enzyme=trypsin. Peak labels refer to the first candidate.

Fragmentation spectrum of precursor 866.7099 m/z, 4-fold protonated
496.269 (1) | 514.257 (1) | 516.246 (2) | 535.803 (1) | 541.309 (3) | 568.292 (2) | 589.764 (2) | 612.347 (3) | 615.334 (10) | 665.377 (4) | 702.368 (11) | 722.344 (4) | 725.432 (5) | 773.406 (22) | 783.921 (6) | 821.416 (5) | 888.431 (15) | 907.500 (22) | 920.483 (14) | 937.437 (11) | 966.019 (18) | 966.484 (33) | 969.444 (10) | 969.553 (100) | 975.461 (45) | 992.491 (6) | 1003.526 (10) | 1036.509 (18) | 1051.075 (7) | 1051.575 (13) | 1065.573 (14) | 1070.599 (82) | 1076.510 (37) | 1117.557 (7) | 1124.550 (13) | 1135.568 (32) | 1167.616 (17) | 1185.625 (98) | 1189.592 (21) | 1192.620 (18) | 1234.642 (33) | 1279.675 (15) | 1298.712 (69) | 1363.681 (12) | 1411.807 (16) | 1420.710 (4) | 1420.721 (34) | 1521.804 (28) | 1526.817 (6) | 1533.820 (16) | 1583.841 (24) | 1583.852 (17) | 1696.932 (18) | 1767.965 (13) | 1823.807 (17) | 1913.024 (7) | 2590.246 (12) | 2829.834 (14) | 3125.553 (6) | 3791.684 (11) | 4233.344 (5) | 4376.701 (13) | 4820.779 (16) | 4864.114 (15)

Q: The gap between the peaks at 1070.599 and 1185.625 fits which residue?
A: The peaks are 115.026 apart, matching aspartate (D) with residue mass 115.027.

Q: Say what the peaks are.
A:
969.55	y9
1185.63	y11
1070.60	y10
1298.71	y12
1234.64	b11
1135.57	b10
1583.84	y15
966.02	y18(2+)
1696.93	y16
1167.62	y11-18
1411.81	y13
920.48	b8
1051.58	y20(2+) 13C
1767.97	y17
1363.68	b12
1003.53	b9-18
1117.56	b10-18
1913.02	y18-18
1051.08	y20(2+)
1526.82	y14
783.92	y15-17(2+)
725.43	y7
665.38	internal-PFLAHV
1420.71	b13
541.31	y5
612.35	y6
568.29	b10(2+)
535.80	y10(2+)

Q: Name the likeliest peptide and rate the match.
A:
1. VVVNEHLETNVEGIYAIGDIIDTPFLAHVASK (99%)

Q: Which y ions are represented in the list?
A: y5, y6, y7, y9, y10, y11, y12, y13, y14, y15, y16, y17, y18 and y20.

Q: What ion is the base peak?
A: m/z 969.553: y9, the last 9 residues (PFLAHVASK), charge 1+.